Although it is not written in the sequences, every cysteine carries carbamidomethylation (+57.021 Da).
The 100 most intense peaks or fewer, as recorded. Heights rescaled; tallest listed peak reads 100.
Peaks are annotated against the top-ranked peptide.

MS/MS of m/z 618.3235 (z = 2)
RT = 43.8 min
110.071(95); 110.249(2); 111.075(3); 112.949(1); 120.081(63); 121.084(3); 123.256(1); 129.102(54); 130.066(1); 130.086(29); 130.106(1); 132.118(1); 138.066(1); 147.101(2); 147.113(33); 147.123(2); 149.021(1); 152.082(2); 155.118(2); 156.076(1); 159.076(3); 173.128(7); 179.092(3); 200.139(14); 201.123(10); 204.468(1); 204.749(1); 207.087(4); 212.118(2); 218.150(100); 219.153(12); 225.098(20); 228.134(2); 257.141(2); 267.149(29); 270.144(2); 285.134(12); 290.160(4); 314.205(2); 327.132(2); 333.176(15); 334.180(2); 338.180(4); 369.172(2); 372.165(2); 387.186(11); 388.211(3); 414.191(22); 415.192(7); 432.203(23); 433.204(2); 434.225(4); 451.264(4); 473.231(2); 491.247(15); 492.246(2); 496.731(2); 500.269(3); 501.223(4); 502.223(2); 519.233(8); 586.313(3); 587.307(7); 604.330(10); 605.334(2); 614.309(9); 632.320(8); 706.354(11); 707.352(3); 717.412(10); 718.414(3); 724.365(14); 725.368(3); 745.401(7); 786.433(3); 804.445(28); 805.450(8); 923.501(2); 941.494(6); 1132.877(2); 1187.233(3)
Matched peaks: Imm-H 110.071, Imm-H isotope 111.075, Imm-F 120.081, Imm-F isotope 121.084, y1-H2O 129.102, y1-NH3 130.086, y1-H2O isotope 130.106, y1 147.113, int. GT 159.076, y2-H2O 200.139, y2-NH3 201.123, int. HS-H2O 207.087, y2 218.150, y2 isotope 219.153, int. HS 225.098, int. FH-CO 257.141, a2 267.149, int. FH 285.134, int. SLL 314.205, y3 333.176, y3 isotope 334.180, int. HSL 338.180, int. FHS 372.165, int. LGTN[Deamidated] 387.186, b3-H2O 414.191, b3-H2O isotope 415.192, b3 432.203, b3 isotope 433.204, y4 434.225, int. HSLL 451.264, y5-H2O 473.231, y5 491.247, y5 isotope 492.246, b4-H2O 501.223, b4-H2O isotope 502.223, b4 519.233, y6-H2O 586.313, y6-NH3 587.307, y6 604.330, y6 isotope 605.334, b5-H2O 614.309, b5 632.320, y7 717.412, y7 isotope 718.414, b6 745.401, y8-H2O 786.433, y8 804.445, y8 isotope 805.450, y9-H2O 923.501, y9 941.494
Rank 1: FFHSLLGTN[Deamidated]AK, secure
Chemical formula: C58H86N14O16; Theoretical neutral mass: 1234.6346 Da; Mass error: -1.8 ppm; Protein's organism: Homo sapiens; Residues whose order the peaks leave open: none

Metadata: Sample source (organism): Homo sapiens. Protein cleavage by trypsin. Spectra were acquired by HCD fragmentation.